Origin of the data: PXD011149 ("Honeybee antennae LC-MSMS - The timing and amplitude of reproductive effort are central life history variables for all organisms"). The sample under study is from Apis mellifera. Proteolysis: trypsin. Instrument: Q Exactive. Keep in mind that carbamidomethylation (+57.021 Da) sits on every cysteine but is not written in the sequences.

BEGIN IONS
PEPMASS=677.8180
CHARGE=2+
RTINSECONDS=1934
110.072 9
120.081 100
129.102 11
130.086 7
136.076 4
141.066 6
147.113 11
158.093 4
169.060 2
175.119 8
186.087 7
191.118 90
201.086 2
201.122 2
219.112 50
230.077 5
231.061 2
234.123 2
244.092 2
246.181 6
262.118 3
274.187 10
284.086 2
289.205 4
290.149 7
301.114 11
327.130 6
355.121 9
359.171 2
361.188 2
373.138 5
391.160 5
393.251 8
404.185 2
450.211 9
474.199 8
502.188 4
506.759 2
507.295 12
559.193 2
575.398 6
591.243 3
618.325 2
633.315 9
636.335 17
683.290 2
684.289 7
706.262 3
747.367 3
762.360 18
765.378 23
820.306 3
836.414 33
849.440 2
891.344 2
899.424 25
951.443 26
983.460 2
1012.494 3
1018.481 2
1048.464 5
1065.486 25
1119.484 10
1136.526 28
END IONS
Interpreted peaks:
y1: 147.113
y2: 246.181
y3: 393.251
y4: 507.295
y5: 636.335
y6: 765.378
y7: 836.414
y8: 951.443
y9: 1065.486
y10: 1136.526
b2: 219.112
b3: 290.149
y1-18: 129.102
y1-17: 130.086
y5-18: 618.325
y6-18: 747.367
y9-17: 1048.464
y10-17: 1119.484
b5-17: 502.188
a2: 191.118
int AN-28: 158.093
int AN: 186.087
int AE: 201.086
int ND: 230.077
int NF-28: 234.123
int EN: 244.092
int NF: 262.118
int AND: 301.114
int NFV: 361.188
int ENF: 391.160
imm F: 120.081
Top candidate: AFANDAEENFVK
Confidence: 0.99
Modified residues: none | Formula: C60H87N15O21 | Theoretical neutral mass: 1353.6201 Da | Protein match: Indole-3-acetaldehyde oxidase (LOC724933, A0A7M7IGD2) | Organism: Apis mellifera